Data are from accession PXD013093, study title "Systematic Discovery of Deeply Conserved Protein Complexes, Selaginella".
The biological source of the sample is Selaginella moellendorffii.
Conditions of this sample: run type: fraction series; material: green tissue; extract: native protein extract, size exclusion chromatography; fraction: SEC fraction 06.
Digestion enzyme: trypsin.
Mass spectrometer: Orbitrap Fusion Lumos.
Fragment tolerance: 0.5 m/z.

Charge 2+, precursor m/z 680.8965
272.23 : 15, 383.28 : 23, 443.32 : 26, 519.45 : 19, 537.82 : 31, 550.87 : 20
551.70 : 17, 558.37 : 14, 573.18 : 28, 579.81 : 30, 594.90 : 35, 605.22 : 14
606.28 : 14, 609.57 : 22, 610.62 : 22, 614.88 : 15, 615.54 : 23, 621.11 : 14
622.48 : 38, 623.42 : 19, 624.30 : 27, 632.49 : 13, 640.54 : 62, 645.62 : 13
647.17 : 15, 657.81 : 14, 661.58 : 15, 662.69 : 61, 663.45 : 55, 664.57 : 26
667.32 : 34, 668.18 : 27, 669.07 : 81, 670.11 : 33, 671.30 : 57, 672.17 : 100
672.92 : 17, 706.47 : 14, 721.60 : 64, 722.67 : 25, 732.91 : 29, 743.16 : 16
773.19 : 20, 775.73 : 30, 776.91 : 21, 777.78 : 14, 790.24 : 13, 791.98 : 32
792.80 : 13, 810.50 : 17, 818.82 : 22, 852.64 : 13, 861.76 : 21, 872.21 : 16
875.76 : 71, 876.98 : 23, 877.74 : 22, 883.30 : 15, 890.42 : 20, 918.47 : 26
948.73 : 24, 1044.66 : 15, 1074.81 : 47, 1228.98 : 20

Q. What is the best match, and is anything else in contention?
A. VLTVAGVGIYALAN (99%)

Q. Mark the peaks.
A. 622.48 (b7-H2O), 623.42 (b7-H2O 13C), 640.54 (b7), 672.17 (p-H2O++), 721.60 (y7), 722.67 (y7 13C), 810.50 (b9), 948.73 (y10), 1044.66 (b11), 1228.98 (b13)

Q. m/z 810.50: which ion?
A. m/z 810.50 is identified as b9, representing the first 9 residues (VLTVAGVGI), charge 1+.

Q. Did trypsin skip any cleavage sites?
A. The peptide contains none.